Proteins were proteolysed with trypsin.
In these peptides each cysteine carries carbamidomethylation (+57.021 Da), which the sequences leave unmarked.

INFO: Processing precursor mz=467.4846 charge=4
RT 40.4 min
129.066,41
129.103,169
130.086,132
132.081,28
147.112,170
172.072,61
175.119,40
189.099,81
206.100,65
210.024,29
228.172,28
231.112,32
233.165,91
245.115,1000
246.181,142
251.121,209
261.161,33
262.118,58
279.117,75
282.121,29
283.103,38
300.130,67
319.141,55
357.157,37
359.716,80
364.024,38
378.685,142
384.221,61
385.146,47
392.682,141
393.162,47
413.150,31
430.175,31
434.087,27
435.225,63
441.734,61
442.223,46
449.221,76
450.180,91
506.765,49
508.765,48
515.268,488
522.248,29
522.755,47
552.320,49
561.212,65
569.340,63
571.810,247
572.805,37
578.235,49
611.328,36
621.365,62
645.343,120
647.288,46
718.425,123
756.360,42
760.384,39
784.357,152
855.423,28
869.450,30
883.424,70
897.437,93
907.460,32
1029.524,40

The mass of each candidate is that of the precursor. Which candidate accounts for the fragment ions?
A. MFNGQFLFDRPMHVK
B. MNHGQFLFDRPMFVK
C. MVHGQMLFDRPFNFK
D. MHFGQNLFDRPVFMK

A, that is, MFNGQFLFDRPMHVK. Matching the b and y ions to the spectrum gives 13 for A, 2 for B, 2 for C and 1 for D.

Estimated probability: 99%
Peak labels:
129.103: y1-H2O
130.086: y1-NH3
147.112: y1
228.172: y2-H2O
246.181: y2
251.121: a2
279.117: b2
300.130: NGQ internal
319.141: FNG internal
384.221: y6²⁺
393.162: b3
441.734: y7²⁺
450.180: b4
515.268: y8²⁺
561.212: b5-NH3
571.810: y9²⁺
578.235: b5
611.328: y5
645.343: y10²⁺
1029.524: y8